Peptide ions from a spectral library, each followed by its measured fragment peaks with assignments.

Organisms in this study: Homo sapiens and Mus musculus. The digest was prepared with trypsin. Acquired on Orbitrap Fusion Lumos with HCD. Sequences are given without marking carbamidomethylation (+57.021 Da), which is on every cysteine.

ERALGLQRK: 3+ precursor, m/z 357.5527
```
    143.118 <10>
    147.113 <14> y1
    175.119 <5>
    178.280 <19>
    183.113 <8>
    211.087 <6>
    221.642 <5>
    228.134 <8>
    244.141 <6>
    268.140 <15> b2-H2O
    269.125 <14> b2-NH3
    272.682 <5> y4++
    285.167 <7> int QR
    286.151 <37> b2
    286.188 <5> y2-NH3
    287.007 <10>
    301.192 <7> y5++
    303.177 <29>
    303.214 <12> y2
    329.193 <21> a3
    330.190 <6>
    339.178 <17> b3-H2O
    396.234 <5>
    397.220 <8>
    413.261 <7> y3-H2O
    414.246 <25> y3-NH3
    416.261 <9>
    431.272 <75> y3
    442.276 <10> a4
    470.272 <9> b4
    471.777 <11>
    473.282 <16>
    499.298 <18> a5
    509.282 <10> b5-H2O
    527.293 <100> b5
    544.356 <16> y4
    584.351 <12> y5-NH3
    601.377 <46> y5
    612.382 <6> a6
    640.375 <6> b6
```
Estimated probability: 99%

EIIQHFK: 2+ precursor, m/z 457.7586
```
    147.113 <11> y1
    197.129 <42>
    215.139 <84> a2
    225.124 <8> b2-H2O
    237.124 <9>
    242.150 <6> int IQ
    243.134 <14> b2
    248.115 <6>
    249.099 <9>
    257.140 <5> int HF-CO
    266.125 <7> int QH
    271.640 <4> y4-NH3++
    276.171 <3> y2-H2O
    285.135 <16> int HF
    294.182 <29> y2
    319.177 <6>
    336.696 <29> y5++
    338.208 <6> b3-H2O
    379.209 <20> int IQH
    393.238 <7> y6++
    396.167 <5>
    413.194 <6> int QHF
    413.230 <4> y3-H2O
    431.241 <51> y3
    440.241 <7>
    441.189 <3>
    448.754 <73> parent-H2O++
    498.283 <4>
    524.263 <4>
    526.278 <9> int IQHF
    541.289 <23> y4-H2O
    542.273 <35> y4-NH3
    559.299 <42> y4
    575.330 <6>
    603.325 <9> b5-H2O
    637.346 <5>
    649.331 <5>
    672.383 <100> y5
    768.404 <4> b6
    785.467 <6> y6
```
Estimated probability: 99%